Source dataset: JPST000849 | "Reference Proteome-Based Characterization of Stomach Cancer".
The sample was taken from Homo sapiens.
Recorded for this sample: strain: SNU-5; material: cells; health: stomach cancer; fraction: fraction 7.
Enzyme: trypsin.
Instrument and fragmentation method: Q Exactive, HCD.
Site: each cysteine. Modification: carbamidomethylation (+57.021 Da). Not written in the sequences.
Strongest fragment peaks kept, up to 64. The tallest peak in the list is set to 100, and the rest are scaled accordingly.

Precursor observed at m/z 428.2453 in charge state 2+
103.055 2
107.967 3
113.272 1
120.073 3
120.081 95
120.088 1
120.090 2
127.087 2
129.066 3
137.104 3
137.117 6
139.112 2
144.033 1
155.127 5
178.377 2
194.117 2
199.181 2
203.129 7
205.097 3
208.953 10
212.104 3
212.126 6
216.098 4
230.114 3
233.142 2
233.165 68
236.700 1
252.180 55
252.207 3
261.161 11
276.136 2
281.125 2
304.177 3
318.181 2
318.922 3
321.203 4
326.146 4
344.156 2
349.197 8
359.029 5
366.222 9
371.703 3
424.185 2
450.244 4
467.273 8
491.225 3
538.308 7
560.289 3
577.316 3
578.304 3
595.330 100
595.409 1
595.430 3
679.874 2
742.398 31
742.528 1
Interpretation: LFGATNPK(+8.01) - high, 99%
PTMs: a heavy SILAC label on K8 | Error: +2.2 ppm | Cleavages seen: 7 of 7 | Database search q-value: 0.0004 | Protein's organism: Homo sapiens
Identified fragments: {"120.08": "imm F", "129.07": "int GA", "137.12": "y1-H2O", "155.13": "y1", "205.10": "int FG", "212.10": "int NP", "216.10": "int TN", "230.11": "int GAT", "233.17": "a2", "252.18": "y2", "261.16": "b2", "276.14": "int FGA", "318.18": "b3", "344.16": "int GATN", "349.20": "y3-NH3", "366.22": "y3", "371.70": "y7²⁺", "450.24": "y4-NH3", "467.27": "y4", "538.31": "y5", "577.32": "y6-H2O", "578.30": "y6-NH3", "595.33": "y6", "742.40": "y7"}